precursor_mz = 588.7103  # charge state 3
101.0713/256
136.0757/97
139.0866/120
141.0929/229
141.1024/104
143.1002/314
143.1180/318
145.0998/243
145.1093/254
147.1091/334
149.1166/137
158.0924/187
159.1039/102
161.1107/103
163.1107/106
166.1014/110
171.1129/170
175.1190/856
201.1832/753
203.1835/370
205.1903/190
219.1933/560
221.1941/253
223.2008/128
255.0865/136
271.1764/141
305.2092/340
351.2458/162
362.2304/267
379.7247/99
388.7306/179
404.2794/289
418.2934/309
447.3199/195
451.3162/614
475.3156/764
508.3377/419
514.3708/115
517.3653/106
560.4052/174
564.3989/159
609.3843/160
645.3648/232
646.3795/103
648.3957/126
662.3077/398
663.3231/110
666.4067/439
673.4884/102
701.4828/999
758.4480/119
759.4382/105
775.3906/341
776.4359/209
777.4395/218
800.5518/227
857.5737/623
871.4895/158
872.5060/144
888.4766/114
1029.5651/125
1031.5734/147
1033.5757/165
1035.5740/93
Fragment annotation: 451.3162 = y1 +K[iTRAQ8plex]; 508.3377 = y2 +G; 609.3843 = y3 +T; 666.4067 = y4 +G; 362.2304 = b1 +[iTRAQ8plex]-G; 475.3156 = b2 +L; 701.4828 = b4 +LL; 800.5518 = b5 +V; 857.5737 = b6 +G; 648.3957 = y4-H2O; 777.4395 = y5-NH3; 388.7306 = y5-H2O^2; 447.3199 = a2; 560.4052 = a3; 673.4884 = a4; 101.0713 = imm Q; 305.2092 = intact tag
Rank 1: [iTRAQ8plex]-GLLLVGIQGTGK[iTRAQ8plex]
Conf.: confident
Calculated mass: 1763.1130 Da | Precursor error: -2.2 ppm | Share of listed intensity explained: 38% | Backbone bonds with an ion: 9 of 11 | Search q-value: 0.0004 | Protein match: Uncharacterized AAA domain-containing protein ycf46 (MAE_20060, B0JXK1) | Protein's organism: Microcystis aeruginosa | Order not shown by the fragments: I7-Q8

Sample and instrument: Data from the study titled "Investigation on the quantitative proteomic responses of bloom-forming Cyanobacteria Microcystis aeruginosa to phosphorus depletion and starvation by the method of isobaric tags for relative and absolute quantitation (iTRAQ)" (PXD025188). Sampled organism(s): Microcystis aeruginosa. Cells ground in liquid nitrogen, TCA/acetone precipitation, SDT lysis, FASP trypsin digestion, 8-plex iTRAQ labelling, pooled, SCX fractionation into 15 fractions, C18 nanoLC-MS/MS (60 min) on Q Exactive, positive mode, top-10 HCD. Conditions of this sample: strain: FACHB-905; material: cells; medium: BG-11 with varied phosphorus; time: 7 days; mixed conditions: phosphorus 5.4 mg/L (2 replicates), 0.054 mg/L (3 replicates), 0 mg/L (3 replicates); fraction: SCX fraction 5. Digest: trypsin. Instrument: Q Exactive HF (fragmentation by HCD).